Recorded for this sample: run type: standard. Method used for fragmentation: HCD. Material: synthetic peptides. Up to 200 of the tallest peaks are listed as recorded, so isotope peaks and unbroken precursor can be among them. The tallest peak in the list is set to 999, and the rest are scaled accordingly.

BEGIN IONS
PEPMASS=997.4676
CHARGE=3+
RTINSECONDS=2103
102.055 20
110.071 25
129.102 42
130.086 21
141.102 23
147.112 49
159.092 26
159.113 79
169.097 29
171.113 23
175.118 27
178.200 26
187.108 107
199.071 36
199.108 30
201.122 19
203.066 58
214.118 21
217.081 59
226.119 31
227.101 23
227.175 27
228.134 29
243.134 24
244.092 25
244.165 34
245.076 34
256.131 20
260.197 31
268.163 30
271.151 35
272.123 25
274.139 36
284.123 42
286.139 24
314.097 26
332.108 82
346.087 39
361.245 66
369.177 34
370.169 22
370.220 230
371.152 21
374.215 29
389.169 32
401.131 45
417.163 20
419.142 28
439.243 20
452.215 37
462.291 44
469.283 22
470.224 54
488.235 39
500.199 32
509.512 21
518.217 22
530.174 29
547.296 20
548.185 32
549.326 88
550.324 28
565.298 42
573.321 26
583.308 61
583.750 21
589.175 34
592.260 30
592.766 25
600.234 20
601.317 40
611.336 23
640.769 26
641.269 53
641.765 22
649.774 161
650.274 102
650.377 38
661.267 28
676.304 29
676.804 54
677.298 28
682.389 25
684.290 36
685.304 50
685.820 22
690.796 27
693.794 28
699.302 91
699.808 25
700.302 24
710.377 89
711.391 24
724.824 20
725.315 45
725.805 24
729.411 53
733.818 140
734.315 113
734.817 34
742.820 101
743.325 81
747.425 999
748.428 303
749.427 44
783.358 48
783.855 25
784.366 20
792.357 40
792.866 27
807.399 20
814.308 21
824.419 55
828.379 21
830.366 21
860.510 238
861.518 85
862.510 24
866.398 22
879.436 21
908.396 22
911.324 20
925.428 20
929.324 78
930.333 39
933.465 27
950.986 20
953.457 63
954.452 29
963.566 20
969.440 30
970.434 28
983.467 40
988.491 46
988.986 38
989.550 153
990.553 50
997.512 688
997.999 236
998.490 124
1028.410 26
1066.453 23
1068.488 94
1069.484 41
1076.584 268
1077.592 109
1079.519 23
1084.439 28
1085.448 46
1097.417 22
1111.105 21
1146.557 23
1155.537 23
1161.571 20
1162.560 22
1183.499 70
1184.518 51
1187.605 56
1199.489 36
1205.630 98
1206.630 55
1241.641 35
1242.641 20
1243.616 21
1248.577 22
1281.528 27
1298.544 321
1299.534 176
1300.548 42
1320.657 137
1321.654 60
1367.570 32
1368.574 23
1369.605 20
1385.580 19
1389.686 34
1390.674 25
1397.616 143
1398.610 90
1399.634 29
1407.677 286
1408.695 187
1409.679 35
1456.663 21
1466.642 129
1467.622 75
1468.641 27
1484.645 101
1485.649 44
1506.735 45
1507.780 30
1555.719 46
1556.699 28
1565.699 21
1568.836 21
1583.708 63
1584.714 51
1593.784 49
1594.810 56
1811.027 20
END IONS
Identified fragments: 147.11 -> y1, 260.20 -> y2, 361.25 -> y3, 462.29 -> y4, 549.33 -> y5, 650.38 -> y6, 747.43 -> y7, 374.22 -> y7²⁺, 860.51 -> y8, 989.55 -> y9, 1076.58 -> y10, 1205.63 -> y11, 1320.66 -> y12, 1407.68 -> y13, 1506.74 -> y14, 1593.78 -> y15, 214.12 -> b2, 370.22 -> b3, 710.38 -> b6, 824.42 -> b7, 953.46 -> b8, 1068.49 -> b9, 1183.50 -> b10, 592.26 -> b10²⁺, 1298.54 -> b11, 649.77 -> b11²⁺, 1397.62 -> b12, 699.30 -> b12²⁺, 1484.65 -> b13, 742.82 -> b13²⁺, 1583.71 -> b14, 792.36 -> b14²⁺, 129.10 -> y1-H2O, 130.09 -> y1-NH3, 729.41 -> y7-H2O, 1187.61 -> y11-H2O, 1389.69 -> y13-H2O, 807.40 -> b7-NH3, 583.75 -> b10-NH3²⁺, 1281.53 -> b11-NH3, 640.77 -> b11-H2O²⁺, 641.27 -> b11-NH3²⁺, 690.80 -> b12-NH3²⁺, 1466.64 -> b13-H2O, 1467.62 -> b13-NH3, 733.82 -> b13-H2O²⁺, 1565.70 -> b14-H2O, 783.36 -> b14-H2O²⁺, 1369.61 -> a12, 1555.72 -> a14, 159.11 -> VS-CO internal, 169.10 -> VS-H2O internal, 171.11 -> PT-CO internal, 187.11 -> VS internal, 199.07 -> ES-H2O internal, 199.11 -> PT internal, 203.07 -> SD internal, 217.08 -> ES internal, 243.13 -> EL internal, 244.09 -> NE internal, 245.08 -> ED internal, 256.13 -> SVS-H2O internal, 271.15 -> NR internal, 274.14 -> SVS internal, 286.14 -> PTS internal, 314.10 -> SDE-H2O internal, 332.11 -> SDE internal, 346.09 -> DDD internal, 389.17 -> SVSD internal, 417.16 -> DDVS internal, 419.14 -> SDES internal, 488.24 -> PTSTT internal, 601.32 -> PTSTTL internal, 102.06 -> imm(E), 159.09 -> imm(W), 592.77 -> b10²⁺ 13C, 650.27 -> b11²⁺ 13C, 699.81 -> b12²⁺ 13C, 734.32 -> b13-H2O²⁺ 13C, 734.82 -> b13-H2O²⁺ 13C2, 743.33 -> b13²⁺ 13C, 748.43 -> y7 13C, 749.43 -> y7 13C2, 783.86 -> b14-H2O²⁺ 13C, 792.87 -> b14²⁺ 13C, 861.52 -> y8 13C, 954.45 -> b8 13C, 990.55 -> y9 13C, 1069.48 -> b9 13C, 1077.59 -> y10 13C, 1206.63 -> y11 13C, 1321.65 -> y12 13C, 1398.61 -> b12 13C, 1485.65 -> b13 13C, 1584.71 -> b14 13C
Best hit: VNRPGWNEDDDVSVSDESELPTSTTLK
Estimated probability: 0.99
Formula: C125H196N34O51
Cleavages seen: 23 of 26